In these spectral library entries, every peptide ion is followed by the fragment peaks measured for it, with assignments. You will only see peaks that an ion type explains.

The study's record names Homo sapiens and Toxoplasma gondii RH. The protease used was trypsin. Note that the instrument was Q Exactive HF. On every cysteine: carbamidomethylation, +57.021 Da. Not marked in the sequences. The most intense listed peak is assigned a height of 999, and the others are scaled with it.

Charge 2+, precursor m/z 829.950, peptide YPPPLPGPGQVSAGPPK
136.076	48	imm. Y
147.113	15	y(1)
226.120	15	int. AGP
233.129	37	a(2)
261.125	36	b(2)
308.198	19	int. PPL
341.217	28	y(3)
358.169	14	b(3)
386.204	12	int. QVSA
398.240	27	y(4)
405.251	28	int. PPPL
546.287	83	y(12)^2
556.309	21	y(6)
568.307	31	b(5)
699.895	363	y(15)^2
748.419	95	y(16)^2
937.498	59	y(10)
1091.587	862	y(12)
1204.660	105	y(13)
1301.717	338	y(14)
1398.774	999	y(15)
Probability correct: 99%